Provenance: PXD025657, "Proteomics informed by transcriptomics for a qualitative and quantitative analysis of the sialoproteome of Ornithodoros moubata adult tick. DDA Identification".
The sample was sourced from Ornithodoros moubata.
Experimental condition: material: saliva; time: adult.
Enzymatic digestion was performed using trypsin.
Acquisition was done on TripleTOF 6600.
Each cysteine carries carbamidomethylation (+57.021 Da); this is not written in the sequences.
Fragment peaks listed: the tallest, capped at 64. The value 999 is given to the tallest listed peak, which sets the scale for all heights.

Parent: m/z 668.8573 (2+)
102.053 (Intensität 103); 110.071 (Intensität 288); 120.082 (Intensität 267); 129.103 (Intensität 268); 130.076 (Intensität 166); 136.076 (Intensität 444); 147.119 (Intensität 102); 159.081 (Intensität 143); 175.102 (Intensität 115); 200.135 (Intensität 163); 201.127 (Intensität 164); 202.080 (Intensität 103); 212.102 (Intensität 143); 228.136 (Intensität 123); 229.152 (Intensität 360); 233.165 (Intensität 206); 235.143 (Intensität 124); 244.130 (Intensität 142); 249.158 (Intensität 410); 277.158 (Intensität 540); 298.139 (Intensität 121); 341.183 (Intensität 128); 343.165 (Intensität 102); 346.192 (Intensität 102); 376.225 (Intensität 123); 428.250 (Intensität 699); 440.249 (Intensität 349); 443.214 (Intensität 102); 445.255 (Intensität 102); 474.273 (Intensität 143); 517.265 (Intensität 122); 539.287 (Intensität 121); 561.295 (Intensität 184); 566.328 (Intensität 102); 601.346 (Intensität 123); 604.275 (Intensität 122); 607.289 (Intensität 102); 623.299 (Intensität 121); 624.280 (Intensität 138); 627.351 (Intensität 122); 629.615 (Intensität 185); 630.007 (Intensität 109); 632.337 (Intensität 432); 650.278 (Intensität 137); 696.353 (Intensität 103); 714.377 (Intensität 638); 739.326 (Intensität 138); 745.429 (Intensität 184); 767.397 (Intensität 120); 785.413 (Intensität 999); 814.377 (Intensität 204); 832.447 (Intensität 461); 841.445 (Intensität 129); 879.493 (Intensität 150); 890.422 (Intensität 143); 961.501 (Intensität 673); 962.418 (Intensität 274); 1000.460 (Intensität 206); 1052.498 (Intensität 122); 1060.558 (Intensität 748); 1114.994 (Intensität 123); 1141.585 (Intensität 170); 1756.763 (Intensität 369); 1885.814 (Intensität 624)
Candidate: LYVESLASAAGQK
Probability correct: 0.99
Could also be: none
PTMs: none; Elemental formula: C59H97N15O20; Monoisotopic mass: 1335.7034 Da; Mass error: -2.5 ppm; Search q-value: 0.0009; Protein: Ran-binding protein RanBP (A0A1Z5KZT7); Organism: Ornithodoros moubata; Residues whose order the peaks leave open: L1-Y2, A9-K13
Identified fragments: [(1060.558, "y11"), (961.501, "y10"), (277.158, "b2"), (832.447, "y9"), (136.076, "Imm-Y"), (632.337, "y7"), (249.158, "a2"), (129.103, "y1-H2O"), (561.295, "y6"), (745.429, "y8"), (474.273, "y5"), (376.225, "b3")]